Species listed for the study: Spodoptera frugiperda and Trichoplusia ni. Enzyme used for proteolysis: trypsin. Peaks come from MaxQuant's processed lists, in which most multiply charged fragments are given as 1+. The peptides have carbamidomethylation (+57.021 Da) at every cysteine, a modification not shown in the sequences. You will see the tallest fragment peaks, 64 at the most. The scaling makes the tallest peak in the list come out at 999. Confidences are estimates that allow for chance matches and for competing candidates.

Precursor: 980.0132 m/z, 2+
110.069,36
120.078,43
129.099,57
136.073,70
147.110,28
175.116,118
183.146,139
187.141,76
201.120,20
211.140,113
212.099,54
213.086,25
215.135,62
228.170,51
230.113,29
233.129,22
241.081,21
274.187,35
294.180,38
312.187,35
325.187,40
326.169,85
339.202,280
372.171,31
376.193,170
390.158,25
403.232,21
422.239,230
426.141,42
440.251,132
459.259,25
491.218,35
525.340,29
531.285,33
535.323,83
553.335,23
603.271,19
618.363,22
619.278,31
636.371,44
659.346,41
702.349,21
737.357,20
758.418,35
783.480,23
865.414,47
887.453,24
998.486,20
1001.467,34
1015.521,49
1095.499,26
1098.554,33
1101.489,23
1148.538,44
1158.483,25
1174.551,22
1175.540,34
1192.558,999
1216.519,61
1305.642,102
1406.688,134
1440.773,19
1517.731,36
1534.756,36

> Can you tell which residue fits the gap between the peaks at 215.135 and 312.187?
The spacing of 97.052 matches proline (P), whose residue mass is 97.053.

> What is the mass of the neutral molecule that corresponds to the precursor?
1958.012 Da; that is (m/z − 1.00728) times 2.

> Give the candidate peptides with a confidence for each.
TLPLQTIPTEQFVDSNR
Certainty: near certain
Runners-up: none found

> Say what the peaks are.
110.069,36 unknown
120.078,43 imm F
129.099,57 unknown
136.073,70 unknown
147.110,28 unknown
175.116,118 y(1)
183.146,139 unknown
187.141,76 a(2)
201.120,20 unknown
211.140,113 unknown
212.099,54 unknown
213.086,25 unknown
215.135,62 b(2)
228.170,51 unknown
230.113,29 int. QT
233.129,22 unknown
241.081,21 unknown
274.187,35 unknown
294.180,38 b(3)-H2O
312.187,35 b(3)
325.187,40 unknown
326.169,85 unknown
339.202,280 int. PLQ
372.171,31 unknown
376.193,170 y(3)
390.158,25 unknown
403.232,21 unknown
422.239,230 unknown
426.141,42 unknown
440.251,132 int. PLQT
459.259,25 unknown
491.218,35 y(4)
525.340,29 a(5)
531.285,33 unknown
535.323,83 b(5)-H2O
553.335,23 b(5)
603.271,19 unknown
618.363,22 unknown
619.278,31 unknown
636.371,44 b(6)-H2O
659.346,41 unknown
702.349,21 int. PTEQFV
737.357,20 y(6)
758.418,35 unknown
783.480,23 unknown
865.414,47 y(7)
887.453,24 unknown
998.486,20 unknown
1001.467,34 unknown
1015.521,49 unknown
1095.499,26 y(9)
1098.554,33 unknown
1101.489,23 unknown
1148.538,44 unknown
1158.483,25 unknown
1174.551,22 y(10)-H2O
1175.540,34 y(10)-NH3
1192.558,999 y(10)
1216.519,61 unknown
1305.642,102 y(11)
1406.688,134 y(12)
1440.773,19 unknown
1517.731,36 y(13)-NH3
1534.756,36 y(13)

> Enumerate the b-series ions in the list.
b2, b3 and b5.

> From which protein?
Uncharacterized protein LOC118275337 (LOC118275337, A0A9R0DDE1, Spodoptera frugiperda), residues 108 to 124 (not unique: other genes encoding it, 1).